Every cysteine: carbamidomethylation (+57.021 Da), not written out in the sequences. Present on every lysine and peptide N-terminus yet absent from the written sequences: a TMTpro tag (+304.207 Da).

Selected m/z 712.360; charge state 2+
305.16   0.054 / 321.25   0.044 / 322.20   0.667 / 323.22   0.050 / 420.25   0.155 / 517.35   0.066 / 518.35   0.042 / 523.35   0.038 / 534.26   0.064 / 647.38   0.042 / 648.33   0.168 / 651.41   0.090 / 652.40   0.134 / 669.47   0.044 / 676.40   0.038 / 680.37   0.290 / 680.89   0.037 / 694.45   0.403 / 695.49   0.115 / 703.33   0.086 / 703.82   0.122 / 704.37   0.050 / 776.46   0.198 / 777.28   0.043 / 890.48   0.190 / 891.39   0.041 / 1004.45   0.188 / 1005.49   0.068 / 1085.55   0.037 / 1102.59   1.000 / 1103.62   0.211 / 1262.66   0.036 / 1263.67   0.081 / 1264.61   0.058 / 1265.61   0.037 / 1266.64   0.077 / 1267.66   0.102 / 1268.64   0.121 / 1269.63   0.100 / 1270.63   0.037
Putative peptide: DNLENPDFR
Probability correct: 98%
Modifications: only the fixed ones | Formula: C55[13C]7H95N15[15N]2O21 | Calculated mass: 1422.7064 Da | Backbone bonds with an ion: 4 of 8 | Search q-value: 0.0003 | Taxon: Homo sapiens | Precursor neutral mass: 1422.705 Da
Assigned peaks: y2-NH3 305.16, y2 322.20, b1 420.25, b3 647.38, y5 648.33, prec-H2O++ 703.33, b4 776.46, y7 or b5 890.48, y8 1004.45, y8 M+1 1005.49, b7-NH3 1085.55, b7 1102.59, b7 M+1 1103.62

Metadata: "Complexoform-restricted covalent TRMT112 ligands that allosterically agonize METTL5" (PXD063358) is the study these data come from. Taxon: Homo sapiens. Sample conditions: strain: Ramos; material: cells; extract: streptavidin enrichment of probe-labelled proteins (protein-directed ABPP); method: TMT multiplex, MS3, Orbitrap; multiplexed conditions: DMSO or competitors FWG-1A, FWG-1B, FWG-2A, FWG-2B (50 µM, 3 h) followed by alkyne probes FWG-3A, FWG-3B, FWG-4A, FWG-4B (10 µM, 1 h); fraction: 03. The digesting enzyme was trypsin. Method used for fragmentation: CID. Low-resolution MS/MS; allow 0.5 m/z on fragment masses.